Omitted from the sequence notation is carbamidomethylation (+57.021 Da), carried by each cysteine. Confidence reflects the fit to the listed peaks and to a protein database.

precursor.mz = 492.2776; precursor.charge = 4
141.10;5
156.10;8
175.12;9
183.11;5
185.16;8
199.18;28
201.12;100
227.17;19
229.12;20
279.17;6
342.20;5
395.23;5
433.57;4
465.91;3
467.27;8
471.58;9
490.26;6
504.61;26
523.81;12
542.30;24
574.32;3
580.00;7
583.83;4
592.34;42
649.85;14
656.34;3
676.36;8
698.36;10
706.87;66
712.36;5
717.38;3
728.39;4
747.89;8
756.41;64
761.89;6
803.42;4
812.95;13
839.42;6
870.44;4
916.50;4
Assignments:
175.12: y1
199.18: int(IL-CO)
201.12: a2
227.17: int(IL)
229.12: b2
342.20: b3
395.23: y9³⁺
433.57: y10³⁺
467.27: y7²⁺
471.58: y11³⁺
504.61: y12³⁺
523.81: y8²⁺
542.30: y13³⁺
580.00: y14³⁺
583.83: y9-NH3²⁺
592.34: y9²⁺
649.85: y10²⁺
698.36: y11-NH3²⁺
706.87: y11²⁺
747.89: y12-NH3²⁺
756.41: y12²⁺
803.42: y6-NH3
812.95: y13²⁺
916.50: y7-NH3
ID: DILLVNDHLLNFVRER
Confidence: 99%
Not ruled out: none found
PTMs: none; Monoisotopic mass: 1965.0796 Da; Explained intensity: 86%; Bonds covered: 9 of 15; Protein: Sister chromatid cohesion protein PDS5 homolog B (PDS5B, Q9NTI5); Location: 381-396; Species: Homo sapiens; Observed mass: 1965.081 Da; Order taken from the database: D1-I2, L10-E15

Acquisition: Source organism: Homo sapiens. Recorded for this sample: strain: NB4; material: cells; medium: RPMI-1640; method: label-free nanoLC-MS/MS, Q Exactive, Top10 HCD. The peptides come from proteins digested with trypsin. Fragmentation was carried out by HCD.